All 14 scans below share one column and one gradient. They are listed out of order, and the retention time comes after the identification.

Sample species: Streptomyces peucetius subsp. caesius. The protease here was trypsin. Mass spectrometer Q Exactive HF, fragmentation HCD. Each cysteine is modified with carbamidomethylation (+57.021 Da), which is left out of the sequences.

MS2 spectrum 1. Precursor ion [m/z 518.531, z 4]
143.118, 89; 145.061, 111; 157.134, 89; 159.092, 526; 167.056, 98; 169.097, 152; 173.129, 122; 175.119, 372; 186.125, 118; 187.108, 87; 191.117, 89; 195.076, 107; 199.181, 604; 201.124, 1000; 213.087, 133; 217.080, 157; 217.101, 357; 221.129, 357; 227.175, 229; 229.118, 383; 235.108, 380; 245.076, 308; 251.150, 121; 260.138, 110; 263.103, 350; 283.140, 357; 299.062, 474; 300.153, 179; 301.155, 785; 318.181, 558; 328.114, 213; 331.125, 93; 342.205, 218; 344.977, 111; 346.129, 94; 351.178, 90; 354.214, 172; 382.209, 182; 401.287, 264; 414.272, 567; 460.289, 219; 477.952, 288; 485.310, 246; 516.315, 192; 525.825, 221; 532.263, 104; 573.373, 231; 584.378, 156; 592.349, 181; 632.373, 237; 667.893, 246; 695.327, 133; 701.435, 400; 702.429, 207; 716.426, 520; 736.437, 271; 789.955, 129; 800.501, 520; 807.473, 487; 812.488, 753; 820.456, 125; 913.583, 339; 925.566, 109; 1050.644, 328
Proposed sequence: FDETFPANVHLVGKDILR - near certain
Interpreted peaks: 175.119 y1 | 401.287 y3 | 516.315 y4 | 701.435 y6 | 800.501 y7 | 913.583 y8 | 1050.644 y9 | 525.825 y9^2+ | 632.373 y11^2+ | 667.893 y12^2+ | 716.426 y13^2+ | 477.952 y13^3+ | 789.955 y14^2+ | 263.103 b2 | 235.108 a2 | 283.140 PAN internal | 342.205 DIL internal | 351.178 NVH internal | 382.209 PANV internal
Eluted at 51.6 min

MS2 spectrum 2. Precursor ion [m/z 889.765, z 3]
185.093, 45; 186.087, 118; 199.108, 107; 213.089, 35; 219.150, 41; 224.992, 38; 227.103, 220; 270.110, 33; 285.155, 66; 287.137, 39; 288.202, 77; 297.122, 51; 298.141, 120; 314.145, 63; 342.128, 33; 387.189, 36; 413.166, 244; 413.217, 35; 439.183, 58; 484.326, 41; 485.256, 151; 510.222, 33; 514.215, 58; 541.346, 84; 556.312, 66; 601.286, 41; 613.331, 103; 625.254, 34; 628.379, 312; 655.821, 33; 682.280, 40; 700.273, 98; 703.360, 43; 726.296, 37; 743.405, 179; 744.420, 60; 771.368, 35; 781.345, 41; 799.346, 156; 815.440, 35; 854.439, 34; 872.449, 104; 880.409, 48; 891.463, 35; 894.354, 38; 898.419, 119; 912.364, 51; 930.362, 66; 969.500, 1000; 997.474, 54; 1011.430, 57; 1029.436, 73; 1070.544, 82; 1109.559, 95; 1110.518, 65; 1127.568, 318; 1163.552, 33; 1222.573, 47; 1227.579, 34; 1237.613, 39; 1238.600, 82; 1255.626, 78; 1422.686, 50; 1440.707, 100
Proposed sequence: ETPEADTGEVVVGQQGTPEDSGPVLR - near certain
Interpreted peaks: 288.202 y2 | 484.326 y4 | 541.346 y5 | 628.379 y6 | 743.405 y7 | 872.449 y8 | 969.500 y9 | 485.256 y9^2+ | 1070.544 y10 | 1127.568 y11 | 1255.626 y12 | 1440.707 y14 | 930.362 b9 | 1029.436 b10 | 1227.579 b12 | 854.439 y8-H2O | 1109.559 y11-H2O | 1237.613 y12-H2O | 1238.600 y12-NH3 | 1422.686 y14-H2O | 213.089 b2-H2O | 439.183 b4-H2O | 510.222 b5-H2O | 625.254 b6-H2O | 726.296 b7-H2O | 912.364 b9-H2O | 1011.430 b10-H2O | 186.087 GQ internal | 199.108 TP internal | 227.103 PE internal | 285.155 VGQ internal | 287.137 QGT internal | 298.141 PEA internal | 314.145 GQQ internal | 342.128 PED internal | 387.189 TGEV internal | 413.166 PEAD internal | 413.217 VGQQ internal | 514.215 PEADT internal
Eluted at 41.2 min

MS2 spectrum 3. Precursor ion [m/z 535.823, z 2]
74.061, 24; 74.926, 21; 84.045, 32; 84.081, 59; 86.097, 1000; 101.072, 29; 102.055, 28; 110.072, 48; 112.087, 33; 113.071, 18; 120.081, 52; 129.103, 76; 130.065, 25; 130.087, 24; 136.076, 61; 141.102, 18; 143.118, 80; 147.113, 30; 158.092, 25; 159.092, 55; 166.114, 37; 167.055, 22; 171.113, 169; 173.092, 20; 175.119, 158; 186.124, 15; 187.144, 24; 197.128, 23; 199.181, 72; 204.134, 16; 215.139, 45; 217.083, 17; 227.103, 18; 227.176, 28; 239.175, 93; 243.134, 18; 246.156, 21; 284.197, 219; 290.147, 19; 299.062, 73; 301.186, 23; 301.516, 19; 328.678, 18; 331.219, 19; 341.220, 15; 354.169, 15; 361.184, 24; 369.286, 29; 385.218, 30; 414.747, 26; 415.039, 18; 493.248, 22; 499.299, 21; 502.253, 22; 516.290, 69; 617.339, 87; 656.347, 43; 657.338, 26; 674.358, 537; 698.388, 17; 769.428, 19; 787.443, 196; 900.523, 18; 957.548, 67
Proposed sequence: IGLLGTGNVAR - near certain
Interpreted peaks: 175.119 y1 | 246.156 y2 | 516.290 y5 | 617.339 y6 | 674.358 y7 | 787.443 y8 | 900.523 y9 | 957.548 y10 | 171.113 b2 | 284.197 b3 | 158.092 y1-NH3 | 656.347 y7-H2O | 657.338 y7-NH3 | 328.678 y7-H2O^2+ | 769.428 y8-H2O | 385.218 y8-H2O^2+ | 143.118 a2 | 199.181 LL-CO internal | 227.176 LL internal | 341.220 GLLG internal | 74.061 T immonium | 86.097 L/I immonium | 112.087 R-NH3 immonium
Eluted at 40.7 min

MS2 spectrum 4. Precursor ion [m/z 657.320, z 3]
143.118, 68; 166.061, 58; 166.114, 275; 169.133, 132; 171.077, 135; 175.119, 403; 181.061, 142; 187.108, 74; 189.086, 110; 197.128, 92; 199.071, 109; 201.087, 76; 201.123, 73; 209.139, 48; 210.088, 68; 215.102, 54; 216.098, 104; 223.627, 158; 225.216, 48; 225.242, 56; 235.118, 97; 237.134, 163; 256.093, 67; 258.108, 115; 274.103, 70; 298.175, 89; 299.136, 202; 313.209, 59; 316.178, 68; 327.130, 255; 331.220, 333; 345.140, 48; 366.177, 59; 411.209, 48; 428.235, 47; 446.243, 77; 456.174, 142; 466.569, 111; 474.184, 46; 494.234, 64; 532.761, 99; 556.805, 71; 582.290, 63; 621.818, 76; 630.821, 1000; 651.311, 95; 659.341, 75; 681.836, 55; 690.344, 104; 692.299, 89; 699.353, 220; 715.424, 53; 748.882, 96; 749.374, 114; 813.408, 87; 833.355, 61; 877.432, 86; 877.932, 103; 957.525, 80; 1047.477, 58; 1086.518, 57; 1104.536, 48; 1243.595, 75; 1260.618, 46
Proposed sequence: ESGAEVHPVTLTGMDDRR - near certain
Interpreted peaks: 175.119 y1 | 331.220 y2 | 166.114 y2^2+ | 446.243 y3 | 223.627 y3^2+ | 532.761 y9^2+ | 582.290 y10^2+ | 630.821 y11^2+ | 699.353 y12^2+ | 748.882 y13^2+ | 813.408 y14^2+ | 877.432 y16^2+ | 274.103 b3 | 345.140 b4 | 474.184 b5 | 313.209 y2-H2O | 428.235 y3-H2O | 833.355 y7-NH3 | 1047.477 y9-NH3 | 1243.595 y11-NH3 | 621.818 y11-H2O^2+ | 690.344 y12-H2O^2+ | 199.071 b2-H2O | 256.093 b3-H2O | 327.130 b4-H2O | 456.174 b5-H2O | 692.299 b7-H2O | 189.086 a2 | 651.311 p-H2O^3+ | 169.133 PV-CO internal | 197.128 PV internal | 201.087 AE internal | 201.123 VT internal | 209.139 VH-CO internal | 216.098 SGA internal | 235.118 HP internal | 237.134 VH internal | 258.108 GAE internal | 298.175 PVT internal | 366.177 EVH internal | 877.932 y16^2+ M+1
Eluted at 32.7 min

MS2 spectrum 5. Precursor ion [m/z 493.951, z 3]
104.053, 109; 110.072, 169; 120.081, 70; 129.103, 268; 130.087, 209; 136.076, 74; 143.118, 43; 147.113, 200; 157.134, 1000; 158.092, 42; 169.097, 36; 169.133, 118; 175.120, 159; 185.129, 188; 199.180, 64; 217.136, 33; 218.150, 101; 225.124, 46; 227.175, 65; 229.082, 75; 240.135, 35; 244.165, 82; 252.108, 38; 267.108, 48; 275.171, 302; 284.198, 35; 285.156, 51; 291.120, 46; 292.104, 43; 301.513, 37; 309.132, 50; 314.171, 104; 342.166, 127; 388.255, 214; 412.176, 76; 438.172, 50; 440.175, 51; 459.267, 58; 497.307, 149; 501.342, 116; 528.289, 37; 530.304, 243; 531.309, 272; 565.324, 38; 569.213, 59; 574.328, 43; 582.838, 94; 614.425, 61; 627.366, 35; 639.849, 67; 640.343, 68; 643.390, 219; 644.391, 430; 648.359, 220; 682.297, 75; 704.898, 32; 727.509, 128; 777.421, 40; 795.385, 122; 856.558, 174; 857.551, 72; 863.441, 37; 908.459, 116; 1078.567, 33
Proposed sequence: ALMGNHELLLLGAK - near certain
Interpreted peaks: 147.113 y1 | 218.150 y2 | 275.171 y3 | 388.255 y4 | 501.342 y5 | 614.425 y6 | 727.509 y7 | 856.558 y8 | 497.307 y9^2+ | 582.838 y11^2+ | 648.359 y12^2+ | 704.898 y13^2+ | 185.129 b2 | 129.103 y1-H2O | 130.087 y1-NH3 | 574.328 y11-NH3^2+ | 639.849 y12-NH3^2+ | 157.134 a2 | 199.180 LL-CO internal | 227.175 LL internal | 252.108 NH internal | 267.108 HE internal | 284.198 LLG internal | 309.132 GNH internal | 438.172 GNHE internal | 104.053 M immonium | 110.072 H immonium
Eluted at 50.7 min

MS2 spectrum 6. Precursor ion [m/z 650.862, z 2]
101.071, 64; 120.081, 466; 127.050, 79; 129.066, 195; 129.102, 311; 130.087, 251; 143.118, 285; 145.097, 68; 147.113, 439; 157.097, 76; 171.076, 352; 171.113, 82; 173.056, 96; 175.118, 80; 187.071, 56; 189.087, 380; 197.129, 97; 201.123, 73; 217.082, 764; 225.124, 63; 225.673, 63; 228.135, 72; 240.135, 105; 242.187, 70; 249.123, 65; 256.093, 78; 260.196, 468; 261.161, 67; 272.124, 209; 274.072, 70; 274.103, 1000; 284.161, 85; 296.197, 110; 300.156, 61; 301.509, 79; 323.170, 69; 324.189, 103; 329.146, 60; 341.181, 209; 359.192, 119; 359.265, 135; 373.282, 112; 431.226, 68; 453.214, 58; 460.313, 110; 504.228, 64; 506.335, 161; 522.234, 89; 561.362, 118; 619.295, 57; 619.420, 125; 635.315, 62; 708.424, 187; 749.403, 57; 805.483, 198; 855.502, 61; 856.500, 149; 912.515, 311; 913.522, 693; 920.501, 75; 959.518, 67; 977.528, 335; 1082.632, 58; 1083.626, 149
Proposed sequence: [Gln->pyro-Glu]-QLVGDGELFVLK - near certain
Interpreted peaks: 147.113 y1 | 260.196 y2 | 359.265 y3 | 506.335 y4 | 619.420 y5 | 805.483 y7 | 920.501 y8 | 977.528 y9 | 225.124 b2 | 324.189 b3 | 129.102 y1-H2O | 130.087 y1-NH3 | 242.187 y2-H2O | 959.518 y9-H2O | 197.129 a2 | 296.197 a3 | 272.124 VGD internal | 300.156 GEL internal | 329.146 VGDG internal | 101.071 Q immonium | 120.081 F immonium
Eluted at 66.0 min

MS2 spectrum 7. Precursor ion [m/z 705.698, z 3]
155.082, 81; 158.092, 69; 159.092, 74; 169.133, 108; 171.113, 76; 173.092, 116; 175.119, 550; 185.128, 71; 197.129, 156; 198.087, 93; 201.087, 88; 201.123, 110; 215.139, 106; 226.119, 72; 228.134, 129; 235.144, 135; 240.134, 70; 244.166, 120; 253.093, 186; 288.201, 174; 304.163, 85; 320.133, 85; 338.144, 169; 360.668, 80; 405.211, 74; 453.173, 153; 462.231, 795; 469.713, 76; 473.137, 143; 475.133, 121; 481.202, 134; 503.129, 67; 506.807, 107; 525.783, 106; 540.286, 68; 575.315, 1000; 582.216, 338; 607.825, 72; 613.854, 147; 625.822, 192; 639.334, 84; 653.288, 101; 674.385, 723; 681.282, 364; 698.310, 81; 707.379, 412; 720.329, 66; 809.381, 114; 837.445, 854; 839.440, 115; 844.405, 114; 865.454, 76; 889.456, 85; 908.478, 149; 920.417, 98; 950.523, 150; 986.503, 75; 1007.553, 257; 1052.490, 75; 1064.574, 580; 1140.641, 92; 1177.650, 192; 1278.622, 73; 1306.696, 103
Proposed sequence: AEHDEVKELGGLYVLGTER - near certain
Interpreted peaks: 175.119 y1 | 304.163 y2 | 405.211 y3 | 462.231 y4 | 575.315 y5 | 674.385 y6 | 837.445 y7 | 950.523 y8 | 1007.553 y9 | 1064.574 y10 | 1177.650 y11 | 1306.696 y12 | 201.087 b2 | 338.144 b3 | 453.173 b4 | 582.216 b5 | 681.282 b6 | 809.381 b7 | 469.713 b8^2+ | 1278.622 b12 | 158.092 y1-NH3 | 320.133 b3-H2O | 920.417 b8-H2O | 173.092 a2 | 653.288 a6 | 171.113 LG internal | 228.134 LGG internal | 253.093 HD internal | 481.202 HDEV internal
Eluted at 47.5 min

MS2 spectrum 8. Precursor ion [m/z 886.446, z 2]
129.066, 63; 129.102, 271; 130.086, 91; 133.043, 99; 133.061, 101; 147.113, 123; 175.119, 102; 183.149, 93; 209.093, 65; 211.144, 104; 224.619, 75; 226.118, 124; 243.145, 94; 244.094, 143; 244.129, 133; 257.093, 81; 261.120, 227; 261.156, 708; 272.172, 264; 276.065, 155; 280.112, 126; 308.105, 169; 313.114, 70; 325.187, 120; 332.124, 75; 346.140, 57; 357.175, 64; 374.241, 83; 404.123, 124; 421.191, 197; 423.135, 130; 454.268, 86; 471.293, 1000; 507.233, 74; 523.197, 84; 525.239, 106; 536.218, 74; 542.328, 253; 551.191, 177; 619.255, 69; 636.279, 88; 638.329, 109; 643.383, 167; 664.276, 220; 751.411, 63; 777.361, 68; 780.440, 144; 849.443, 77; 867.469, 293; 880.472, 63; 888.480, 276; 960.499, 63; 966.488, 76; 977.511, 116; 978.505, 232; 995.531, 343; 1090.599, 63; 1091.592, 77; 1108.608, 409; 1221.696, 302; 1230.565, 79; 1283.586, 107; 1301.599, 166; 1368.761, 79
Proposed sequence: GADCFLIQSHTAPINK - near certain
Interpreted peaks: 147.113 y1 | 261.156 y2 | 374.241 y3 | 471.293 y4 | 542.328 y5 | 643.383 y6 | 780.440 y7 | 867.469 y8 | 995.531 y9 | 1108.608 y10 | 1221.696 y11 | 1368.761 y12 | 129.066 b2 | 244.094 b3 | 404.123 b4 | 551.191 b5 | 664.276 b6 | 777.361 b7 | 1230.565 b11 | 1301.599 b12 | 129.102 y1-H2O | 130.086 y1-NH3 | 243.145 y2-H2O | 244.129 y2-NH3 | 454.268 y4-NH3 | 977.511 y9-H2O | 978.505 y9-NH3 | 1090.599 y10-H2O | 1091.592 y10-NH3 | 1283.586 b12-H2O | 523.197 a5 | 636.279 a6 | 183.149 PI-CO internal | 211.144 PI internal | 276.065 DC internal | 280.112 CF-CO internal | 308.105 CF internal | 325.187 PIN internal | 421.191 CFL internal | 423.135 DCF internal | 536.218 DCFL internal | 133.043 C(cam) immonium
Eluted at 39.2 min

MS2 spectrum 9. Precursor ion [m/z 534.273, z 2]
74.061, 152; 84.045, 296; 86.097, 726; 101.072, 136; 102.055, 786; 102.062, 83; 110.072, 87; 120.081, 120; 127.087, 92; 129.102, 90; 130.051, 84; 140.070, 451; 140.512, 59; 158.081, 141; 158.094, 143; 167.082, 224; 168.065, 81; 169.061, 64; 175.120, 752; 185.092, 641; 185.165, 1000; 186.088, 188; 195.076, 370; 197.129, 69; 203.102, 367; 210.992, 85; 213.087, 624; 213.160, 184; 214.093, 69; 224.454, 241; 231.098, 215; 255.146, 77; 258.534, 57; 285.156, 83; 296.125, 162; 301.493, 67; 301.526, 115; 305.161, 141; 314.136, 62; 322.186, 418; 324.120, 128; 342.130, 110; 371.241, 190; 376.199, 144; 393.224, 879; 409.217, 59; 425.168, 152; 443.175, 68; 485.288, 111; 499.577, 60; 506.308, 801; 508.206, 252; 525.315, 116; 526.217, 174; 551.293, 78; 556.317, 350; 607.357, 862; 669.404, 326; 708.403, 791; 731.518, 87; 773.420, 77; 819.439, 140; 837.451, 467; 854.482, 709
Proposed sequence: ETETTLAFR - near certain
Interpreted peaks: 175.120 y1 | 322.186 y2 | 393.224 y3 | 506.308 y4 | 607.357 y5 | 708.403 y6 | 837.451 y7 | 231.098 b2 | 158.094 y1-NH3 | 305.161 y2-NH3 | 376.199 y3-NH3 | 819.439 y7-H2O | 213.087 b2-H2O | 342.130 b3-H2O | 443.175 b4-H2O | 102.055 a1 | 203.102 a2 | 74.061 T immonium | 84.045 E-H2O immonium | 86.097 L/I immonium | 120.081 F immonium | 214.093 b2-H2O M+1
Eluted at 34.7 min

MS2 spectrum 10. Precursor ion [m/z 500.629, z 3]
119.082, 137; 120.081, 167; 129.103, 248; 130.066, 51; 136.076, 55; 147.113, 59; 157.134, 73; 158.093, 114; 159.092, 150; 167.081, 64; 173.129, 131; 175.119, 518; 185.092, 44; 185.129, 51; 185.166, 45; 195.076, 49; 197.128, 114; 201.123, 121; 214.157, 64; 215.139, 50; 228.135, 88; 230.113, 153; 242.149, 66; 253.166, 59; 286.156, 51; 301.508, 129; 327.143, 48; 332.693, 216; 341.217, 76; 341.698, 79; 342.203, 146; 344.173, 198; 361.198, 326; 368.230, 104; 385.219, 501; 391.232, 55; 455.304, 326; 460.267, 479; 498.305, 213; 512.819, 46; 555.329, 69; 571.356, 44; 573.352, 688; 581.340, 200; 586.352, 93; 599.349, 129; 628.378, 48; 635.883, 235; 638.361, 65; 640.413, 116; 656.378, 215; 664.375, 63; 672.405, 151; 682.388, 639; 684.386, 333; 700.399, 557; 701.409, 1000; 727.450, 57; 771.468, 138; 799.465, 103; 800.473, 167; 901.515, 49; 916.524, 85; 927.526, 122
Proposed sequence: RLDLTTVQLVWR - near certain
Interpreted peaks: 175.119 y1 | 361.198 y2 | 460.267 y3 | 573.352 y4 | 701.409 y5 | 800.473 y6 | 901.515 y7 | 385.219 b3 | 498.305 b4 | 599.349 b5 | 700.399 b6 | 799.465 b7 | 927.526 b8 | 158.093 y1-NH3 | 344.173 y2-NH3 | 684.386 y5-NH3 | 253.166 b2-NH3 | 581.340 b5-H2O | 682.388 b6-H2O | 341.698 b6-H2O^2+ | 391.232 b7-H2O^2+ | 571.356 a5 | 672.405 a6 | 771.468 a7 | 173.129 TV-CO internal | 197.128 LT-H2O internal | 201.123 TV internal | 214.157 QL-CO internal | 215.139 LT internal | 228.135 VQ internal | 242.149 QL internal | 286.156 VW internal | 341.217 VQL internal | 342.203 LDL internal | 159.092 W immonium
Eluted at 57.9 min

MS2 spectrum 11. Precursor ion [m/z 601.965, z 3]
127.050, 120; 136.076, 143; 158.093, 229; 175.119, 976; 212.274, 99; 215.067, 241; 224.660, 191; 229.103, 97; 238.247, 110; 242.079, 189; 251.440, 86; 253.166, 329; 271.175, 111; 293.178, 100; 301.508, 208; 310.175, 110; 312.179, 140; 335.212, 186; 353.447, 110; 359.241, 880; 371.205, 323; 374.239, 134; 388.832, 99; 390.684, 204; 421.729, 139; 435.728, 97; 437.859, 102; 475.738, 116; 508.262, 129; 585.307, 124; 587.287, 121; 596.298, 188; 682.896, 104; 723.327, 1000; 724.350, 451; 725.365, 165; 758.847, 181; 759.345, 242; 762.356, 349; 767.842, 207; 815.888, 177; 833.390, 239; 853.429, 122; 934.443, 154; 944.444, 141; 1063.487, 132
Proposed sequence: LRAERDETACQDALR - near certain
Interpreted peaks: 175.119 y1 | 359.241 y3 | 762.356 y6 | 833.390 y7 | 934.443 y8 | 1063.487 y9 | 371.205 b6^2+ | 435.728 b7^2+ | 723.327 b12^2+ | 758.847 b13^2+ | 158.093 y1-NH3 | 271.175 y2-NH3 | 585.307 y5-NH3 | 759.345 y13-NH3^2+ | 253.166 b2-NH3
Eluted at 21.8 min

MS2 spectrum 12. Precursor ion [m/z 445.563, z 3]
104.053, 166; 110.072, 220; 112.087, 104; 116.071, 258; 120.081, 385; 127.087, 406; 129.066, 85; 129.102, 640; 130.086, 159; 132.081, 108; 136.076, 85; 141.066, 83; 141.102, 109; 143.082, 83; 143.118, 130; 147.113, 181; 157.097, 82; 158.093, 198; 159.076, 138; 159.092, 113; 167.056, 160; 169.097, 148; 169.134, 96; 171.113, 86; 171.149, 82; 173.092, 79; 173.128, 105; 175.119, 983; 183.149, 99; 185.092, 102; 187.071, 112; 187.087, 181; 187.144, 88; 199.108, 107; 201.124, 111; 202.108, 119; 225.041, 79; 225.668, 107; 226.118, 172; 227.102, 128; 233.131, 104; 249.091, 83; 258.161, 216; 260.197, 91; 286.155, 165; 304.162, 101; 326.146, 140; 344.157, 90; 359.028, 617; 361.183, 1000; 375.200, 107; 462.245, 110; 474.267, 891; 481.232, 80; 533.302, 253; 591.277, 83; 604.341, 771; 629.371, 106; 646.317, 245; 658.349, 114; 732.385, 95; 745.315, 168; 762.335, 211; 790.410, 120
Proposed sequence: KFDAEGNVIGER - near certain
Interpreted peaks: 175.119 y1 | 304.162 y2 | 361.183 y3 | 474.267 y4 | 591.277 b5 | 762.335 b7 | 158.093 y1-NH3 | 344.157 y3-NH3 | 258.161 b2-H2O | 745.315 b7-NH3 | 112.087 R-NH3 immonium | 120.081 F immonium
Eluted at 29.4 min

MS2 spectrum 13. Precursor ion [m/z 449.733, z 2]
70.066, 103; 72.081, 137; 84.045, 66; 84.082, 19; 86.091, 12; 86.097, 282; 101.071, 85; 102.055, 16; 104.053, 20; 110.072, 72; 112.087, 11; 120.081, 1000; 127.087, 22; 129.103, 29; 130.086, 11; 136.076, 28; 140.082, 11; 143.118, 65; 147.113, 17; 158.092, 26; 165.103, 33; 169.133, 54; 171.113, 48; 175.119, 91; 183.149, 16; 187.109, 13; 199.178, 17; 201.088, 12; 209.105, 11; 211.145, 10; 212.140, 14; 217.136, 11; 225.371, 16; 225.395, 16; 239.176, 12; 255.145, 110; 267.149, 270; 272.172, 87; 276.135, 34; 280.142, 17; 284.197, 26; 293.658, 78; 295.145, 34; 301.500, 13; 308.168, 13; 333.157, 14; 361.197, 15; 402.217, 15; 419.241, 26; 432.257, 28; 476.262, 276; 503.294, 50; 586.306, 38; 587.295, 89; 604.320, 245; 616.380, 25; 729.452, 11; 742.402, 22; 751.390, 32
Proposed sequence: FFQGFPR - near certain
Interpreted peaks: 175.119 y1 | 272.172 y2 | 419.241 y3 | 476.262 y4 | 604.320 y5 | 751.390 y6 | 295.145 b2 | 158.092 y1-NH3 | 255.145 y2-NH3 | 402.217 y3-NH3 | 587.295 y5-NH3 | 267.149 a2 | 276.135 FQ internal | 333.157 FQG internal | 70.066 P immonium | 84.045 Q-NH3 immonium | 101.071 Q immonium | 112.087 R-NH3 immonium | 120.081 F immonium
Eluted at 44.1 min

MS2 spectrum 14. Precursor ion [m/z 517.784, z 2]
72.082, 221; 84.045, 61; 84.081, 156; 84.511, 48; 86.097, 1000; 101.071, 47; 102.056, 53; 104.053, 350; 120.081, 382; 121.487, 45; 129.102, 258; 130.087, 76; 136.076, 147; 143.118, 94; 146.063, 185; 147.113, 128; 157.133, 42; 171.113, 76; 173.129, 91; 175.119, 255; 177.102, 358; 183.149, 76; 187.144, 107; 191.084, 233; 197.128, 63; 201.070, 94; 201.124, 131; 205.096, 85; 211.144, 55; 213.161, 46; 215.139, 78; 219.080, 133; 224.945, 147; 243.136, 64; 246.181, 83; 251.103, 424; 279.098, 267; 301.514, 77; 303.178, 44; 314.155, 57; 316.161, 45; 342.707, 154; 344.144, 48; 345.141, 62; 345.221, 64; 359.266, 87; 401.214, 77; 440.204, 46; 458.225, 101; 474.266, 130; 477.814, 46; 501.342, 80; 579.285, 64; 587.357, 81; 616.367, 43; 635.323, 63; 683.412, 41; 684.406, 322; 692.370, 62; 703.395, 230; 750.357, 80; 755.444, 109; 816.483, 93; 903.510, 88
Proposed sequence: MSLSDAALVK - near certain
Interpreted peaks: 147.113 y1 | 246.181 y2 | 359.266 y3 | 501.342 y5 | 616.367 y6 | 703.395 y7 | 816.483 y8 | 903.510 y9 | 219.080 b2 | 129.102 y1-H2O | 130.087 y1-NH3 | 201.070 b2-H2O | 314.155 b3-H2O | 191.084 a2 | 345.141 SDAA internal | 72.082 V immonium | 84.081 K-NH3 immonium | 86.097 L/I immonium | 104.053 M immonium
Eluted at 41.3 min